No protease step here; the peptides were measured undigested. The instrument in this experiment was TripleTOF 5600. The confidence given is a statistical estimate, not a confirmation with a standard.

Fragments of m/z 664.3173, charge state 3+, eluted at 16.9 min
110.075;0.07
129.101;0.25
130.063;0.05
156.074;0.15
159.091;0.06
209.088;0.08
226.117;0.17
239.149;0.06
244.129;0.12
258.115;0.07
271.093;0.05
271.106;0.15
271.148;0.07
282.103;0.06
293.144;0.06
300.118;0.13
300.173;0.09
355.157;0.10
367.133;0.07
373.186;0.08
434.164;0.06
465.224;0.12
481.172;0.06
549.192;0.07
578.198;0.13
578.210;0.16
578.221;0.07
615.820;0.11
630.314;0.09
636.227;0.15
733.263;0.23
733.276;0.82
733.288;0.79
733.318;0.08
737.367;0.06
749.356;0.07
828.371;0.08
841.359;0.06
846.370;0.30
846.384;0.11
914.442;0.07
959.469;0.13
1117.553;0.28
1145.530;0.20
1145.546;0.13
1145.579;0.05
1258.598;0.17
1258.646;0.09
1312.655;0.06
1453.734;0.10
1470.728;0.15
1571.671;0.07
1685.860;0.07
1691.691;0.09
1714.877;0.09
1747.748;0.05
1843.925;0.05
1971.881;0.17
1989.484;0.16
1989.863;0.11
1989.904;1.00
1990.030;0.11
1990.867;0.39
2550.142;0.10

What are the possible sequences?
DKEETKDWILPSDYDH
How sure: 90%

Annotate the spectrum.
y1 156.074, y2 271.106, y3 434.164, y4 549.192, y5 636.227, y6 733.276, y6++ 367.133, y7 846.370, y8 959.469, y9 1145.530, y14 1747.748, b2 244.129, b3 373.186, b7 846.384, b9 1145.546, b10 1258.646, b2-H2O 226.117, b3-H2O 355.157, b7-H2O 828.371, a9 1117.553, internal PSD-H2O 282.103, internal PSD 300.118, internal PSDYD 578.210, imm. W 159.091